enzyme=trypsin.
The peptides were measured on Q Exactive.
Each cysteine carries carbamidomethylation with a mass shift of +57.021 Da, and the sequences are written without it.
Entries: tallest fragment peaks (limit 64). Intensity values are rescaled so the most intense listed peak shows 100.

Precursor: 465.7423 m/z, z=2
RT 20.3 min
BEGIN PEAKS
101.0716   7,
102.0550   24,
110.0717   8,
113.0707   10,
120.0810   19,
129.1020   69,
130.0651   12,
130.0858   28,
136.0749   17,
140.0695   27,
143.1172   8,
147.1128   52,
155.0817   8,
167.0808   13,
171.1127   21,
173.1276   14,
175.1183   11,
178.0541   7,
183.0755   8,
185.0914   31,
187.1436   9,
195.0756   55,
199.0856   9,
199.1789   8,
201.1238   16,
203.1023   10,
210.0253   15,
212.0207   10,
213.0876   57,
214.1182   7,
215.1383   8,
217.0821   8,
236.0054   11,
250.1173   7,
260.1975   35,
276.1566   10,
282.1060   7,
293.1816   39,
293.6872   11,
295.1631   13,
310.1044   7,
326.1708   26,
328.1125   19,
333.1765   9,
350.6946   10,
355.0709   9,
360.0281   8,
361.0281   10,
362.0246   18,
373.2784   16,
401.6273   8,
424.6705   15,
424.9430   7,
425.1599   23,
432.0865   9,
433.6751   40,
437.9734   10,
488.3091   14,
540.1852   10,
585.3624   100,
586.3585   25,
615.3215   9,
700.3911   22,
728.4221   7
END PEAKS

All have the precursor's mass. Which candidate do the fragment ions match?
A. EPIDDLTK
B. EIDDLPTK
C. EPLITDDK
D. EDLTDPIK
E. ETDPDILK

ETDPDILK, choice E. Matched b and y ions by option: 1 for A, 1 for B, 1 for C, 2 for D and 8 for E.

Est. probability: 99%
Fragment matches:
ion	m/z
y1	147.11
y2	260.20
y3	373.28
y4	488.31
y5	585.36
y5^2	293.18
y6	700.39
y6^2	350.69
y1-H2O	129.10
y1-NH3	130.09
b2-H2O	213.09
b3-H2O	328.11
b4-H2O	425.16
b5-H2O	540.19
a1	102.06
a2	203.10
internal-PDI	326.17